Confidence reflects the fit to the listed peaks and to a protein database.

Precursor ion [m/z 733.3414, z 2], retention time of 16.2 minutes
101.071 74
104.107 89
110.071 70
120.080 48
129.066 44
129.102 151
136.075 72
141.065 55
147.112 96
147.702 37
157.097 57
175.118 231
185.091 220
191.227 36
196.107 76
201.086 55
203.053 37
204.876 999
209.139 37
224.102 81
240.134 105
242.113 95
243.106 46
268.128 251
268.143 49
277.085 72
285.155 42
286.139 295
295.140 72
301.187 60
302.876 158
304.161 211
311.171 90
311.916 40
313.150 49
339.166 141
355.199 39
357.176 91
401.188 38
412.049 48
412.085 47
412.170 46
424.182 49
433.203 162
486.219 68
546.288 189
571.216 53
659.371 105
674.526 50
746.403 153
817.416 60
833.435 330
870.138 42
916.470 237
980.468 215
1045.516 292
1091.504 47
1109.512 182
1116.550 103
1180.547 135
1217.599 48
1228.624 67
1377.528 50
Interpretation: [Delta:H(2)C(2)]-TGTAEM[Oxidation]SSILEER [strong, 85%]
Modified residues: an acetaldehyde adduct on the N-terminus and oxidation on M6
Calculated monoisotopic mass: 1464.6766 Da
Explained intensity: 53%
Backbone bonds with an ion: 11 of 12
Protein's organism: Mus musculus
Precursor neutral mass: 1464.668 Da
Stretches of unproven order: T1-G2
Fragment annotation: 833.44 = y7, 286.14 = b3, 1045.52 = y9-CH4SO, 268.13 = b3-H2O, 916.47 = y8-CH4SO, 175.12 = y1, 185.09 = b2, 980.47 = y8, 304.16 = y2, 546.29 = y4, 1109.51 = y9, 433.20 = y3, 746.40 = y6, 339.17 = b4-H2O, 1180.55 = y10, 659.37 = y5, 1116.55 = y10-CH4SO, 357.18 = b4, 277.09 = internal EM[Oxidation], 486.22 = b5, 157.10 = a2, 201.09 = internal AE, 1217.60 = y11-CH4SO, 1091.50 = y9-H2O

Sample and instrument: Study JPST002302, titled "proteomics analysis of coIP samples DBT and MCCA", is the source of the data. The sample material stems from Mus musculus. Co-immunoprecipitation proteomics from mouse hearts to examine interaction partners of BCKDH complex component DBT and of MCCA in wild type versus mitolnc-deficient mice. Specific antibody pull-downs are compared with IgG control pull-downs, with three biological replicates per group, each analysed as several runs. Sample details: treatment: anti-MCCA antibody pull-down. The digest was prepared with trypsin. How were the spectra acquired? On Q Exactive, using HCD.